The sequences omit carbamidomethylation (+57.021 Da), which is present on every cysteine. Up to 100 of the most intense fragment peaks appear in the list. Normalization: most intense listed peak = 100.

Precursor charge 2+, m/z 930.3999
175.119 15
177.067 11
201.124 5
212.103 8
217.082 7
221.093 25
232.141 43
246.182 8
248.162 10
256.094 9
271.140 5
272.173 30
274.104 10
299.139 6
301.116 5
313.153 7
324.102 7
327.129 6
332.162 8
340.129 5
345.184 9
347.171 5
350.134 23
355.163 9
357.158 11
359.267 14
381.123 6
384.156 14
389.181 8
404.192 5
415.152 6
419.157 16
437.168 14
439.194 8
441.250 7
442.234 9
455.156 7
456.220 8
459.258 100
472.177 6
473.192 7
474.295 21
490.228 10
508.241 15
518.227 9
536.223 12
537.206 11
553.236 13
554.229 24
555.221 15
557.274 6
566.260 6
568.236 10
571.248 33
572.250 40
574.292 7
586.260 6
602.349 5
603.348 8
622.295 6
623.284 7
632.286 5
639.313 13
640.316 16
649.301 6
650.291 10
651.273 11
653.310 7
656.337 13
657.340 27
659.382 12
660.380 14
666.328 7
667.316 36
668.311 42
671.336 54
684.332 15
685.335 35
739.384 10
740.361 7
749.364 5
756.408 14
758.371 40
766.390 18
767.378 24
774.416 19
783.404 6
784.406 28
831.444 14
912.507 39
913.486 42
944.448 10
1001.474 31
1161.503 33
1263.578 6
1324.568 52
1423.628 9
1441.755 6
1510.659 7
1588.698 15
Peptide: YGESVYCGWSPDPNTK
How sure: 0.99
Chemical formula: C82H114N20O28S
Theoretical neutral mass: 1858.7832 Da
Precursor error: +1.1 ppm
Bonds covered: 12 of 15
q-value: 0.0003
Source protein: SCP domain-containing protein (778478, A0A8R2GC33)
Residues: 75-90
Taxon: Bombyx mori
Precursor neutral mass: 1858.785 Da
Residues the ladder does not order: Y1-G2, P13-N14, T15-K16
Annotated peaks:
221.09: b2
248.16: y2
256.09: int GES-H2O
274.10: int GES
313.15: int PNT
327.13: int DPN
350.13: b3
381.12: int YCG
419.16: b4-H2O
437.17: b4
441.25: y4-H2O
442.23: y4-NH3
459.26: y4
518.23: b5-H2O
572.25: y10-H2O²⁺
574.29: y5
671.34: y6
740.36: y7-H2O
758.37: y7
944.45: y8
1001.47: y9
1161.50: y10
1324.57: y11
1423.63: y12
1510.66: y13

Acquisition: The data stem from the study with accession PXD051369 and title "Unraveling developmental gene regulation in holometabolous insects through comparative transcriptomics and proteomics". Source species: Bombyx mori. Cryo-milled whole animals lysed in LDS/DTT, short NuPAGE gel run, in-gel trypsin digestion, C18 StageTips; 50 cm C18 nanoLC, Orbitrap Exploris 480, positive mode, top-20 DDA; MaxQuant LFQ. The proteins underwent trypsin digestion. Acquisition details: instrument Orbitrap Exploris 480, fragmentation HCD.